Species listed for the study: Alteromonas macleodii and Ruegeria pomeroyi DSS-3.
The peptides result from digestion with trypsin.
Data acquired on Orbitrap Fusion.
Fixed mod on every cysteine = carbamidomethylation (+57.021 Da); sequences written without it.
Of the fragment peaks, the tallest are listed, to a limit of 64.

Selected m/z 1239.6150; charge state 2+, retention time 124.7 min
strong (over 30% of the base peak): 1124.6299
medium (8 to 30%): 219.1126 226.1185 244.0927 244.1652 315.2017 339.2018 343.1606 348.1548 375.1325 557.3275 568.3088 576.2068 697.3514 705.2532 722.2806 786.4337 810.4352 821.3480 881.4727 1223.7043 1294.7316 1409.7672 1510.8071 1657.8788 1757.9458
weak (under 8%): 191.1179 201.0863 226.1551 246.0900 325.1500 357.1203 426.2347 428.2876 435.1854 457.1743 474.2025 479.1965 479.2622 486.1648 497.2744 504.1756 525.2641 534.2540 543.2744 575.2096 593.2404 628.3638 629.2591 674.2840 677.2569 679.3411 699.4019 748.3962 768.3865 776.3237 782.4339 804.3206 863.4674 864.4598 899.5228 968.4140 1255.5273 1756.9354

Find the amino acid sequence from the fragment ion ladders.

Precursor record: m/z 1239.6150 | charge 2+ | neutral mass 2477.215 Da.

y ladder, read from the C-terminal end, beginning with water plus a proton (19.018):
y2 244.1652: +225.1474 = a gap consistent with K + P
y3 315.2017: +71.0365 = A
y4 428.2876: +113.0859 = L/I
y5 557.3275: +129.0399 = E
y6 628.3638: +71.0363 = A
y7 699.4019: +71.0381 = A
y8 786.4337: +87.0318 = S
y9 899.5228: +113.0891 = L/I
y11 1124.6299: +225.1071 = a gap consistent with P + Q
y12 1223.7043: +99.0744 = V
y13 1294.7316: +71.0273 = A
y14 1409.7672: +115.0356 = D
y15 1510.8071: +101.0399 = T
y16 1657.8788: +147.0717 = F
y17 1756.9354: +99.0566 = V
What remains between the final y ion and the whole peptide (MH+)? 721.29 = a gap (residues unknown)

The b series goes from the N-terminus, and its starting value is a proton (1.007):
b2 219.1126: +218.1053 = a gap consistent with A + F
b3 348.1548: +129.0422 = E
b4 479.1965: +131.0417 = M
b5 593.2404: +114.0439 = N
b6 722.2806: +129.0402 = E
b7 821.3480: +99.0674 = V
b8 968.4140: +147.0660 = F
b ion 1255.5273: +287.1133 = a gap consistent with T + W

The steps fix [218.1053 Da]EMNEVFTDAV[225.1071 Da]LSAAELA[225.1474 Da], where a mass stands for residues that they leave open. Leu and Ile weigh the same, so both are written L.

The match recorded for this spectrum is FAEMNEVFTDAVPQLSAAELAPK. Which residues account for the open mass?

FA weighs 218.106, for the gap of 218.1053.
PQ weighs 225.111, for the gap of 225.1071.
PK weighs 225.148, for the gap of 225.1474.
Whole peptide: calculated 2477.215 Da, measured 2477.215.

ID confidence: confident
Peak identities: 244.17 -> y(2)+; 315.20 -> y(3)+; 428.29 -> y(4)+; 557.33 -> y(5)+; 628.36 -> y(6)+; 699.40 -> y(7)+; 786.43 -> y(8)+; 899.52 -> y(9)+; 1124.63 -> y(11)+; 1223.70 -> y(12)+; 1294.73 -> y(13)+; 1409.77 -> y(14)+; 1510.81 -> y(15)+; 1657.88 -> y(16)+; 1756.94 -> y(17)+; 219.11 -> b(2)+; 348.15 -> b(3)+; 479.20 -> b(4)+; 593.24 -> b(5)+; 722.28 -> b(6)+; 821.35 -> b(7)+; 968.41 -> b(8)+; 1255.53 -> b(11)+; 226.16 -> y(2)-H2O+; 576.21 -> b(5)-NH3+; 705.25 -> b(6)-NH3+; 804.32 -> b(7)-NH3+; 191.12 -> a(2)+; 201.09 -> int AE; 226.12 -> int PQ; 244.09 -> int NE; 246.09 -> int MN; 325.15 -> int NEV-H2O; 339.20 -> int PQL; 343.16 -> int NEV; 357.12 -> int EMN-H2O; 375.13 -> int EMN; 426.23 -> int PQLS; 435.19 -> int FTDA; 474.20 -> int MNEV; 497.27 -> int PQLSA; 504.18 -> int EMNE; 568.31 -> int PQLSAA; 1757.95 -> y(17)+ isotope